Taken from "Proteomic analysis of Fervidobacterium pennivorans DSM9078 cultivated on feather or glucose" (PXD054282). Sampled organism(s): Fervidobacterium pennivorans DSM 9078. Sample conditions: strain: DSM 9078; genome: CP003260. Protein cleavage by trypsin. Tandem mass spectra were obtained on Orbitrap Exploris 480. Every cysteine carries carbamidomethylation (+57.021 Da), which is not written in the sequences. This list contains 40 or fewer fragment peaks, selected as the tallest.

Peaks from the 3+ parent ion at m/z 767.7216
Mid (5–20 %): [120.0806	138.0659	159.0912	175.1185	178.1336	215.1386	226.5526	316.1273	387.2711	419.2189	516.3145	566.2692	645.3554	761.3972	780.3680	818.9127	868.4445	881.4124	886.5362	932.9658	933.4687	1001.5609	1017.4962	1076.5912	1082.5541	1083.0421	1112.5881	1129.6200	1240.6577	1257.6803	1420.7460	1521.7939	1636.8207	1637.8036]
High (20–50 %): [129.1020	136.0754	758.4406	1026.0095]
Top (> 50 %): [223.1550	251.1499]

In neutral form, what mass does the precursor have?
2300.143 Da; that is (m/z − 1.00728) times 3.

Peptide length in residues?
18 amino acid residues.

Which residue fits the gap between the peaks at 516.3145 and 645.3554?
The difference is 129.0409, which corresponds to glutamate (E), residue mass 129.0426.

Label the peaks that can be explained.
y1 +R (175.1185), y3 +VL (387.2711), y4 +E (516.3145), y5 +E (645.3554), y6 +L (758.4406), y7 +K (886.5362), y8 +D (1001.5609), y9 +Q (1129.6200), y10 +Q (1257.6803), y11 +Y (1420.7460), y12 +T (1521.7939), y12^2 (761.3972), y13 +D (1636.8207), y13^2 (818.9127), y14^2 +V (868.4445), y15^2 +E (932.9658), y16^2 +W (1026.0095), y17^2 +I (1082.5541), b2 +HI (251.1499), b4 +WE (566.2692), b6 +VD (780.3680), b7 +T (881.4124), y9-17 (1112.5881), y10-17 (1240.6577), y16-17^2 (1017.4962), b3-18 (419.2189), a2 (223.1550), internal-WE (316.1273), immonium Y (136.0754), immonium W (159.0912), y15^2 M+1 (933.4687)

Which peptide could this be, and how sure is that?
HIWEVDTYQQDKLEEVLR [0.99]